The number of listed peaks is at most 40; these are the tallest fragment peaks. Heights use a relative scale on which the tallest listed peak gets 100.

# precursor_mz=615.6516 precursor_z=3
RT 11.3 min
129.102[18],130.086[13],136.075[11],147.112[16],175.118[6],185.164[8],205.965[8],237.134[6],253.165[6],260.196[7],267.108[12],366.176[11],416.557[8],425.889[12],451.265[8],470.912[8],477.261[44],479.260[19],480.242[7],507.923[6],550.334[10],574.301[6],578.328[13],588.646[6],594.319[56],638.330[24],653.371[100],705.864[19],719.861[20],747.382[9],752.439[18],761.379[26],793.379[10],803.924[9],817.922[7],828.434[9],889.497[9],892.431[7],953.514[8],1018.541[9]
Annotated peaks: {"147.112": "y1", "260.196": "y2", "892.431": "y7", "953.514": "b8", "477.261": "b8(2+)", "574.301": "b10(2+)", "638.330": "b11(2+)", "719.861": "b12(2+)", "793.379": "b13(2+)", "129.102": "y1-H2O", "130.086": "y1-NH3", "828.434": "y7-CH4SO", "253.165": "b2-NH3", "594.319": "precursor-CH4SO(3+)", "136.075": "Y immonium"}
Call: IRDSLRPDHGQYM[Oxidation]IK (very likely)
Modifications: oxidation on M13
Intensity explained: 42%
Bonds covered: 6 of 14
Protein match: Titin (Ttn, A2ASS6)
Protein's organism: Mus musculus
Neutral mass: 1843.933 Da
Another precursor seems to contribute: LVEHVPGQPVR, charge 2, m/z 615.85; its peaks: y1 175.118, b4 479.260, b5 578.328, y6 653.371, y7 752.439, y8 889.497, y9 1018.541

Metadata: This one is from Mus musculus. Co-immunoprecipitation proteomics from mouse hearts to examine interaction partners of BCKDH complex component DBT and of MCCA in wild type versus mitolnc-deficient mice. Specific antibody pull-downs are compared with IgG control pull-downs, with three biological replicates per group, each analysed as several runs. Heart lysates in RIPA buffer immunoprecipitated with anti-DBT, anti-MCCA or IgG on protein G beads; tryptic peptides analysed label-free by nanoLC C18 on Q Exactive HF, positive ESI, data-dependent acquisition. Recorded for this sample: genotype: wild type; treatment: anti-MCCA antibody pull-down. Peptides were generated by digestion with trypsin. The peptide ions were fragmented by HCD.